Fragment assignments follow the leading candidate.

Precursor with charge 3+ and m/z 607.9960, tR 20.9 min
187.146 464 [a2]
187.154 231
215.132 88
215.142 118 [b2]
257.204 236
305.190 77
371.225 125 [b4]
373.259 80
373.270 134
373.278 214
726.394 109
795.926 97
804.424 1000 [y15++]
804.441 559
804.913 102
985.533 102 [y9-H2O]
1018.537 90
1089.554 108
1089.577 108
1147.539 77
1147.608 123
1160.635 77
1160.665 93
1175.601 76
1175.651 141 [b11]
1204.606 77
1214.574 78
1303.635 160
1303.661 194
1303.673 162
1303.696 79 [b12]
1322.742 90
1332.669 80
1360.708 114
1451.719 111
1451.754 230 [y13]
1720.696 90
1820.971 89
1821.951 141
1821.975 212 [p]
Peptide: TIGVEFATRSIQVDGKT
ID confidence: 90%
PTMs: none
Elemental formula: C79H132N22O27
Calculated mass: 1820.9632 Da
Explained intensity: 38%
Bond coverage: 4 of 16
Order taken from the database: T1-I2, G3-V4, E5-I11, V13-T17

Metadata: Origin (species): Homo sapiens. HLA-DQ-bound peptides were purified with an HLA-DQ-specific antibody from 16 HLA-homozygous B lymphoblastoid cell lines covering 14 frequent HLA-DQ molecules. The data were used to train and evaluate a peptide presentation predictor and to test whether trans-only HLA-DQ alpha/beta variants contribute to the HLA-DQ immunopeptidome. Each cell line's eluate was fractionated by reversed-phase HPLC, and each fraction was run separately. Experimental condition: run type: fraction series; strain: IHW09052; material: HLA-homozygous B lymphoblastoid cells; medium: RPMI with 15% fetal bovine serum and sodium pyruvate; extract: HLA-DQ-bound peptides (SPVL3 antibody affinity eluate); fraction: RP-HPLC fraction 21. Data were acquired on peptides that had not been treated with a protease. Note that the instrument was TripleTOF 5600.